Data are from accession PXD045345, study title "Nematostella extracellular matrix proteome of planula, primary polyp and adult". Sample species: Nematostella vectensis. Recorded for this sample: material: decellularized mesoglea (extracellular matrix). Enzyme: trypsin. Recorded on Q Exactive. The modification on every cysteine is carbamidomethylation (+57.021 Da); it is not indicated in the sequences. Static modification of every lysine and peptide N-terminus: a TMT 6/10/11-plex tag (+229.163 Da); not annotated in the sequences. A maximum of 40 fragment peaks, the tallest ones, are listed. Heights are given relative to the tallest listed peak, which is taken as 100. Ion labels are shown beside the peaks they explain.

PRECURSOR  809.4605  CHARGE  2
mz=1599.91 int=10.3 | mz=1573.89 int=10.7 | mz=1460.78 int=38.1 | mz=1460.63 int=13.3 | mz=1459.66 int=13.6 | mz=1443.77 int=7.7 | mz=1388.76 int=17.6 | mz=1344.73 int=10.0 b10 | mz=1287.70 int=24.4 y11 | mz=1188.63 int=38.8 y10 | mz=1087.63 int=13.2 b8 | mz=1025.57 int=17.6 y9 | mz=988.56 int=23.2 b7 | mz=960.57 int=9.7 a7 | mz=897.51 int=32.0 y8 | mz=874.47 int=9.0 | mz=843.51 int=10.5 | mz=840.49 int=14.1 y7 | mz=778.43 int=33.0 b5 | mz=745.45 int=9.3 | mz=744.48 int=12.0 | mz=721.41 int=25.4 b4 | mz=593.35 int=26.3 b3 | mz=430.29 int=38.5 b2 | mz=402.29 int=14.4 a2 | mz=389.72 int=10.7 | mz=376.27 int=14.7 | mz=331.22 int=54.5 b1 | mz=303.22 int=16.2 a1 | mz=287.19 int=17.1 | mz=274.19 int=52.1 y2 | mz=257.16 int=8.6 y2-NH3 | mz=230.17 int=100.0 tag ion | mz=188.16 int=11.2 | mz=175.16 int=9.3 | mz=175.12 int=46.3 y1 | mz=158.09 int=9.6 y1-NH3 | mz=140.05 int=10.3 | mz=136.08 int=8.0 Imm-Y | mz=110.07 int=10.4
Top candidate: TVYQGPLVQEVR - 99%
Molecular formula: C70[13C]4H121N18[15N]O21
Mass error: -1.5 ppm
Share of listed intensity explained: 72%
Bond coverage: 9 of 11
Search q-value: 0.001
From protein: Alpha-mannosidase (NEMVEDRAFT_v1g244860, A7SFA1)
Protein positions: 657-668
Species: Nematostella vectensis
Neutral mass: 1616.906 Da
Peptide ends: one end was not made by the enzyme
Residues the ladder does not order: P6-L7, Q9-E10